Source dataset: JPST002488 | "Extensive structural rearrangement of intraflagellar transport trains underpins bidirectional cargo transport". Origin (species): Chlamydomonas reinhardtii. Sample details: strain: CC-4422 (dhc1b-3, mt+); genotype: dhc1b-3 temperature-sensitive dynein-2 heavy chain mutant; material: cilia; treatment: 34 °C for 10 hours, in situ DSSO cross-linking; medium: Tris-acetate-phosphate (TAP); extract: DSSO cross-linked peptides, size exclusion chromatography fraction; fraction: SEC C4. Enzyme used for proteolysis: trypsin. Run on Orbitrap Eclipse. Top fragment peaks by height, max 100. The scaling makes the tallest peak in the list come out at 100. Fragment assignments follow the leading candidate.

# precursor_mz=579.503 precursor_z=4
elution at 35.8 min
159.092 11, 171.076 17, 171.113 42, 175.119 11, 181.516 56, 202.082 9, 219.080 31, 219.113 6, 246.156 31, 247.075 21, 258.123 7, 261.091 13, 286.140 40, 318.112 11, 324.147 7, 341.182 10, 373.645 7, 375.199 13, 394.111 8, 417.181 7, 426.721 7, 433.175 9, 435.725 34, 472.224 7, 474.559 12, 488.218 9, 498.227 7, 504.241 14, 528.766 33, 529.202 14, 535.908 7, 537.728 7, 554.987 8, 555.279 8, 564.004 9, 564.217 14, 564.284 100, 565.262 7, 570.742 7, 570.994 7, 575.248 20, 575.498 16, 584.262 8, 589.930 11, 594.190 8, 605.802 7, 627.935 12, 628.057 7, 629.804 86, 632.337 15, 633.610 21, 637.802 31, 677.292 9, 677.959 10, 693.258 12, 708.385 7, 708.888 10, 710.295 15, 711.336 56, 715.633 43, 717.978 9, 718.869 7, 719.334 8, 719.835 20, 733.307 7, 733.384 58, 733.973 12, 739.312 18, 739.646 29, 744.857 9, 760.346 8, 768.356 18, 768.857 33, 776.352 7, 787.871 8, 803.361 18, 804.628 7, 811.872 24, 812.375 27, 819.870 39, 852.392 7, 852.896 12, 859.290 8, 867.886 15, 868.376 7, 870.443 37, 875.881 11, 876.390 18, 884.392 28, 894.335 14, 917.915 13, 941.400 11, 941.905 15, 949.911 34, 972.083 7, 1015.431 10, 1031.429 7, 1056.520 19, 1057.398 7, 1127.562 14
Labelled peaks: {"y1+": 175.119, "y2+": 246.156, "y3+": 375.199, "y4+": 504.241, "y5+": 632.337, "y6+": 733.384, "y7+": 870.443, "y7++": 435.725, "y8+": 1056.520, "y8++": 528.766, "y9+": 1127.562, "y9++": 564.284, "y10++": 629.804, "y11++": 711.336, "y11+++": 474.559, "y12++": 768.356, "y13++": 811.872, "y14++": 876.390, "y15++": 949.911, "y15+++": 633.610, "y16++": 1015.431, "y16+++": 677.292, "y17+++": 715.633, "y18+++": 739.312, "b2+": 171.113, "b3+": 286.140, "b4+": 417.181, "b5+": 564.217, "b6+": 693.258, "b8+": 894.335, "b9+": 1057.398, "y7-H2O++": 426.721, "y9-H2O++": 555.279, "y13-NH3++": 803.361, "y14-NH3++": 867.886, "y15-CH4SO++": 917.915, "y15-NH3++": 941.400, "prec-NH3++++": 575.248, "int. SN": 202.082, "int. DM-CO": 219.080, "int. DM": 247.075, "int. AW": 258.123, "int. ADM": 318.112, "int. WH": 324.147, "int. DMM(ox)": 394.111, "immonium W": 159.092, "prec-NH3++++ iso1": 575.498, "y18+++ iso1": 739.646, "y12++ iso1": 768.857, "y13++ iso1": 812.375, "y15-NH3++ iso1": 941.905}
First choice: VADMM(ox)ESNYMAWHTKEEAR
Reliability: very likely, 85%
Close rivals: VADM(ox)MESNYMAWHTKEEAR, long shot, 15%
The fragments leave the site open.
Modifications: oxidation on M5
Elemental formula: C97H147N27O33S3
Monoisotopic mass: 2313.9817 Da
Matched intensity: 68%
Bonds covered: 18 of 18
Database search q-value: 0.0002
Protein's organism: Chlamydomonas reinhardtii
Measured neutral mass: 2313.983 Da